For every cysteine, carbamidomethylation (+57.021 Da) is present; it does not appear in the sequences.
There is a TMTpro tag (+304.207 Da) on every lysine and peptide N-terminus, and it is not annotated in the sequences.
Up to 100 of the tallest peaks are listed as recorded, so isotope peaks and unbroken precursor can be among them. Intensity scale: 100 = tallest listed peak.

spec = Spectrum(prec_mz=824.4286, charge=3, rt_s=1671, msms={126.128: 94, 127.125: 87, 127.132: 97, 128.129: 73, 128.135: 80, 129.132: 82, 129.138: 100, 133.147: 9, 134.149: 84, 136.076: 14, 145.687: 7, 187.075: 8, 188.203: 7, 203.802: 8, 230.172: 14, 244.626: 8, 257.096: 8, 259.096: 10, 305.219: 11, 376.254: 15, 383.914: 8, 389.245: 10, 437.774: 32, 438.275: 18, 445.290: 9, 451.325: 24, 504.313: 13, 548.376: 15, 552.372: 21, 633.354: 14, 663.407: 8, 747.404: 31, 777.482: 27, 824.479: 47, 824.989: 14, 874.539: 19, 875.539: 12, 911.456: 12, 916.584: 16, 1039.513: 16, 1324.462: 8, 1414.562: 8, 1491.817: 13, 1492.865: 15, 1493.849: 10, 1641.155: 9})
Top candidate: AQENYEGGEEVSPPQTK
Match confidence: almost certain
PTMs: only the fixed ones
Chemical formula: C94[13C]14H169N23[15N]4O38
Monoisotopic mass: 2470.2473 Da
Mass error: +6.7 ppm
Bond coverage: 9 of 16
Order not shown by the fragments: Y5-E6, G7-S12, P14-Q15
Peak identities:
tag reporter	126.128
tag reporter	127.125
tag reporter	127.132
tag reporter	128.129
tag reporter	128.135
tag reporter	129.132
tag reporter	129.138
tag reporter	133.147
tag reporter	134.149
imm. Y	136.076
internal EG	187.075
internal EE	259.096
whole tag	305.219
b(1)	376.254
y(4)++	389.245
y(5)++	437.774
y(5)++ M+1	438.275
y(1)	451.325
b(2)	504.313
y(2)	552.372
b(3)	633.354
y(3)-NH3	663.407
b(4)	747.404
y(4)	777.482
y(5)	874.539
y(5) M+1	875.539
y(14)-NH3++	911.456
b(6)	1039.513

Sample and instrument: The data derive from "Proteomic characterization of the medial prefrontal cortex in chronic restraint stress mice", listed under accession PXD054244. The material is from Mus musculus. Recorded for this sample: material: medial prefrontal cortex. Digested with trypsin. The instrument in this experiment was Orbitrap Fusion Lumos.